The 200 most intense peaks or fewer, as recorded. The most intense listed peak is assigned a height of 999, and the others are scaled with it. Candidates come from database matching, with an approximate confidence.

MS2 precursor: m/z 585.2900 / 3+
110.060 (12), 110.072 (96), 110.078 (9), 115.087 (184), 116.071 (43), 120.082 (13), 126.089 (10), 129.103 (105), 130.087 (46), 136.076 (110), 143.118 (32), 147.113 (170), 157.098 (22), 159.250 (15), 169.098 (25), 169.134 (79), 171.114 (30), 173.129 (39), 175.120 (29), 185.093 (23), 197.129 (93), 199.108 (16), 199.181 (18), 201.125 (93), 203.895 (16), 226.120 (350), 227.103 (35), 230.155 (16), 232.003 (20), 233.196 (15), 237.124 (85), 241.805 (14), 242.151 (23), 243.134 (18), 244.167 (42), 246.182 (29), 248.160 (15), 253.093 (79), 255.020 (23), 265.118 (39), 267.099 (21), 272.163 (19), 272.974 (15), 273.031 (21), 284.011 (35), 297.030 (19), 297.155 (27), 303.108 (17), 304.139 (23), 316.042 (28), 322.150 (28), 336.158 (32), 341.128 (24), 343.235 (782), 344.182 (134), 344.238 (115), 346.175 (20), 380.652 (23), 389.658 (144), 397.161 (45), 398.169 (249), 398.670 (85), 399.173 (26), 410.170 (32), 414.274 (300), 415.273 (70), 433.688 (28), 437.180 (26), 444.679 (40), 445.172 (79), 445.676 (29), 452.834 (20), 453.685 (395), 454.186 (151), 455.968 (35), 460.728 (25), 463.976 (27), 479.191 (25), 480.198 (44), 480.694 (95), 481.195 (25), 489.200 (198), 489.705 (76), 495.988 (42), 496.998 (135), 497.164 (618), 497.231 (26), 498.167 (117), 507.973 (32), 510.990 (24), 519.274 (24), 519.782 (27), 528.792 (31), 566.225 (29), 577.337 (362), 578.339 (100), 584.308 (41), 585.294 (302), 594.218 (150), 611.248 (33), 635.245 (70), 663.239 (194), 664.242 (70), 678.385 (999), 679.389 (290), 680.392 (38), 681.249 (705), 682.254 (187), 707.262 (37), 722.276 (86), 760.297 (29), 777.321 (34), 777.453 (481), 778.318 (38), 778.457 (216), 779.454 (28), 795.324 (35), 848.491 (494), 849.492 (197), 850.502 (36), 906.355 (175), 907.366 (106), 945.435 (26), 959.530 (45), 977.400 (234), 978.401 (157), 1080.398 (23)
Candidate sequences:
1) SPHDEDPQAVTYAPVK | almost certain, 99%
Elemental formula: C77H116N20O27
Theoretical neutral mass: 1752.8319 Da
Intensity explained: 81%
Protein match: Leukocyte immunoglobulin-like receptor subfamily B member 3 (LILRB3, O75022)
Location: 532-547
Species: Homo sapiens
Stretches of unproven order: S1-P2
Ions assigned: 147.113 is y1 +K | 246.182 is y2 +V | 343.235 is y3 +P | 414.274 is y4 +A | 577.337 is y5 +Y | 678.385 is y6 +T | 777.453 is y7 +V | 848.491 is y8 +A | 185.093 is b2 +SP | 322.150 is b3 +H | 437.180 is b4 +D | 566.225 is b5 +E | 681.249 is b6 +D | 341.128 is b6++ | 389.658 is b7++ +P | 906.355 is b8 +Q | 453.685 is b8++ | 977.400 is b9 +A | 489.200 is b9++ | 129.103 is y1-H2O | 130.087 is y1-NH3 | 959.530 is y9-NH3 | 528.792 is y10-NH3++ | 304.139 is b3-H2O | 663.239 is b6-H2O | 760.297 is b7-H2O | 380.652 is b7-H2O++ | 444.679 is b8-H2O++ | 445.172 is b8-NH3++ | 480.198 is b9-H2O++ | 480.694 is b9-NH3++ | 157.098 is a2 | 143.118 is AV-CO internal | 169.098 is AP internal | 169.134 is PV-CO internal | 171.114 is AV internal | 173.129 is VT-CO internal | 197.129 is PV internal | 201.125 is VT internal | 226.120 is PQ internal | 237.124 is TY-CO internal | 253.093 is HD internal | 265.118 is TY internal | 272.163 is AVT internal | 297.155 is PQA internal | 336.158 is TYA internal | 479.191 is PHDE internal | 497.164 is HDED internal | 594.218 is PHDED internal | 110.072 is H immonium | 136.076 is Y immonium | 344.238 is y3 isotope | 415.273 is y4 isotope | 445.676 is b8-NH3++ isotope | 454.186 is b8++ isotope | 481.195 is b9-NH3++ isotope | 489.705 is b9++ isotope | 498.167 is HDED internal isotope | 578.339 is y5 isotope | 664.242 is b6-H2O isotope | 679.389 is y6 isotope | 680.392 is y6 2nd isotope | 682.254 is b6 isotope | 778.457 is y7 isotope | 779.454 is y7 2nd isotope | 849.492 is y8 isotope | 850.502 is y8 2nd isotope | 907.366 is b8 isotope | 978.401 is b9 isotope

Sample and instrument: Organism of origin: Homo sapiens. Ions fragmented via HCD.